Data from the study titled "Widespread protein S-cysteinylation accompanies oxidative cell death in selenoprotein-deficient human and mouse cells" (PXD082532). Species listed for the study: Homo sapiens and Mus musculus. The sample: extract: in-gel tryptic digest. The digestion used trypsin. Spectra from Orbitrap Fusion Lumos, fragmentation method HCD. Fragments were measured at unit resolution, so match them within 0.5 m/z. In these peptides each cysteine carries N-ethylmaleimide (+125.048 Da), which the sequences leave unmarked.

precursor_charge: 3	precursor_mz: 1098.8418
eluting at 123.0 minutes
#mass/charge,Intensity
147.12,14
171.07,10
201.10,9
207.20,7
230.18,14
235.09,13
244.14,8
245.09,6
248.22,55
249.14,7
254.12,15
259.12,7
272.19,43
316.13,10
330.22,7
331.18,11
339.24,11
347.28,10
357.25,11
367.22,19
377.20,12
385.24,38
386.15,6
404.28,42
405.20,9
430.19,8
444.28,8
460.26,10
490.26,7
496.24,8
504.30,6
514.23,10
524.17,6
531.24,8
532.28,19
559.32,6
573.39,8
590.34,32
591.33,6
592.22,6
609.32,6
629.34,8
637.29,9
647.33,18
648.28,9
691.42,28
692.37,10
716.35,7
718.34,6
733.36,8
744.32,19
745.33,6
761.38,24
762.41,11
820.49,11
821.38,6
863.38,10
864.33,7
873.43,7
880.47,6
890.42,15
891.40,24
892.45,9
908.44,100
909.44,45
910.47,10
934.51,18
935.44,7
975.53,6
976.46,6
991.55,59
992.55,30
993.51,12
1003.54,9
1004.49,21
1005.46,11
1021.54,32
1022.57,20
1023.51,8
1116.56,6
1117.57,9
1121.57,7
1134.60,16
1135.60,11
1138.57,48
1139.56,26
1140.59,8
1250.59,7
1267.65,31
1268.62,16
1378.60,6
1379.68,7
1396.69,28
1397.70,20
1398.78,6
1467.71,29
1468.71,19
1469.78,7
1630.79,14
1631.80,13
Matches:
1. (+26.02)-SGTIFDNFLITNDEAYAEEFGNETWGVTK [70%]
2. something unlisted [30%]
Peak identities:
147.12 → y1
171.07 → b2
230.18 → y2-H2O
244.14 → a3
248.22 → y2
254.12 → b3-H2O
272.19 → b3
330.22 → y3-NH3
347.28 → y3
357.25 → a4
367.22 → b4-H2O
385.24 → b4
386.15 → b4 M+1
404.28 → y4
405.20 → y4 M+1
496.24 → y9^2
504.30 → a5
514.23 → b5-H2O
532.28 → b5
573.39 → y5-NH3
590.34 → y5
591.33 → y5 M+1
629.34 → b6-H2O
647.33 → b6
648.28 → b6 M+1
691.42 → y6
692.37 → y6 M+1
744.32 → b7-NH3
745.33 → b7-NH3 M+1
761.38 → b7
762.41 → b7 M+1
820.49 → y7
821.38 → y7 M+1
880.47 → a8
890.42 → b8-H2O
891.40 → b8-NH3
892.45 → b8-NH3 M+1
908.44 → b8
909.44 → b8 M+1
934.51 → y8
935.44 → y8 M+1
991.55 → y9
992.55 → y9 M+1
1003.54 → b9-H2O
1004.49 → b9-NH3
1005.46 → b9-NH3 M+1
1021.54 → b9
1022.57 → b9 M+1
1116.56 → b10-H2O
1117.57 → b10-NH3
1121.57 → y10-NH3
1134.60 → b10
1135.60 → b10 M+1
1138.57 → y10
1139.56 → y10 M+1
1250.59 → y11-NH3
1267.65 → y11
1268.62 → y11 M+1
1378.60 → y12-H2O
1379.68 → y12-NH3
1396.69 → y12
1397.70 → y12 M+1
1467.71 → y13
1468.71 → y13 M+1
1630.79 → y14
1631.80 → y14 M+1